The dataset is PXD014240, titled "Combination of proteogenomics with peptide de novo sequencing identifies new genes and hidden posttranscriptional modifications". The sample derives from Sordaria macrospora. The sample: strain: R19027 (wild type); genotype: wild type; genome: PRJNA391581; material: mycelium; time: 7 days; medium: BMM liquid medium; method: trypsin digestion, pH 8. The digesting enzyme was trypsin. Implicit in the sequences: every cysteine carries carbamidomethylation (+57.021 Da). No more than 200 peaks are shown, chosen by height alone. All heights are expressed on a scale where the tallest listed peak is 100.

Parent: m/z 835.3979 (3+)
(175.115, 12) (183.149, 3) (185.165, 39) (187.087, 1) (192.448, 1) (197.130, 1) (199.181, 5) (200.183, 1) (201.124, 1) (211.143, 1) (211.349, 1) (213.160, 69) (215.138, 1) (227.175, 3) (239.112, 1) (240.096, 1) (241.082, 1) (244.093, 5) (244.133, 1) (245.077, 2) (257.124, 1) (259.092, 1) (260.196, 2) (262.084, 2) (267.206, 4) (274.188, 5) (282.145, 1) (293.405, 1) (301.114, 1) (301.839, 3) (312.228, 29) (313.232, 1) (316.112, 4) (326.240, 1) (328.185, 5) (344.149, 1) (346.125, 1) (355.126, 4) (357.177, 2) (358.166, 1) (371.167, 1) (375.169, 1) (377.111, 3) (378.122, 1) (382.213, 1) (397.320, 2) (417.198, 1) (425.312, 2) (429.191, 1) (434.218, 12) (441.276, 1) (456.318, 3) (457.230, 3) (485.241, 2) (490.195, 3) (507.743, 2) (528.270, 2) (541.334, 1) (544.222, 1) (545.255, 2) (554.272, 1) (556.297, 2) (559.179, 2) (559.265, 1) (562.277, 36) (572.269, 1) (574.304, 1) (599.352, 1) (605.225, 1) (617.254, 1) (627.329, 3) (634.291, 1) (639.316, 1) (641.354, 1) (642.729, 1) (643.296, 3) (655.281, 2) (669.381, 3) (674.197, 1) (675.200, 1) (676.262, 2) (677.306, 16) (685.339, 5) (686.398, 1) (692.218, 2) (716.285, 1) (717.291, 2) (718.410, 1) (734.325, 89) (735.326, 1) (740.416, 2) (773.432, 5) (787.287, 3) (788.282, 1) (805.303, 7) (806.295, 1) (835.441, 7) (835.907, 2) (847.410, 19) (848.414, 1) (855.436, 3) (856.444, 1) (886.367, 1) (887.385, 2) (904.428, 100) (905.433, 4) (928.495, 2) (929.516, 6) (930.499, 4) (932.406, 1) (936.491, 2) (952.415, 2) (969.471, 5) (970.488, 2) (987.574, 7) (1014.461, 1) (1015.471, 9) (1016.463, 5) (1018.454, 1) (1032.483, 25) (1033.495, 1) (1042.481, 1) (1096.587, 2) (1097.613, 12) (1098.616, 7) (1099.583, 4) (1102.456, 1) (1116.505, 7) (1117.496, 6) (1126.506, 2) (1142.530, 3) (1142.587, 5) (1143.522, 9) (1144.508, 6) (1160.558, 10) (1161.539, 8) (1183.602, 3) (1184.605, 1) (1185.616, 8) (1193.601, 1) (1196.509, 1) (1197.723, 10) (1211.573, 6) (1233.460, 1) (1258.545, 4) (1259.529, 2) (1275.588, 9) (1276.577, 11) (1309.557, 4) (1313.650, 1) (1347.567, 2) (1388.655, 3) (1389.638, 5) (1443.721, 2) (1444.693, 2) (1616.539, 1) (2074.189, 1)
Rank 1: VLVIDEADNM(+15.99)LDQQGLGDQCVR (very strong)
PTMs: oxidation on M10; Molecular formula: C102H170N30O39S2; Calculated mass: 2503.1683 Da; Share of listed intensity explained: 64%; Bond coverage: 16 of 21; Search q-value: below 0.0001; Protein's organism: Sordaria macrospora
Interpreted peaks: 185.165: a2; 213.160: b2; 244.093: DQ internal; 245.077: DE internal; 257.124: QQ internal; 262.084: NM(+15.99) internal; 274.188: y2; 301.114: ADN internal; 312.228: b3; 313.232: b3+i; 316.112: DEA internal; 328.185: VID internal; 357.177: LDQ internal; 375.169: NM(+15.99)L internal; 377.111: DNM(+15.99) internal; 397.320: a4; 425.312: b4; 434.218: y3; 457.230: VIDE internal; 490.195: DNM(+15.99)L internal; 507.743: y9-H2O(2+); 545.255: y4-NH3; 562.277: y4; 572.269: y10-NH3(2+); 669.381: b6; 677.306: y5; 717.291: y6-NH3; 734.325: y6; 735.326: y6+i; 740.416: b7; 847.410: y7; 848.414: y7+i; 855.436: b8; 856.444: b8+i; 904.428: y8; 905.433: y8+i; 1015.471: y9-NH3; 1032.483: y9; 1033.495: y9+i; 1142.530: y10-H2O; 1143.522: y10-NH3; 1160.558: y10; 1258.545: y11-NH3; 1388.655: y12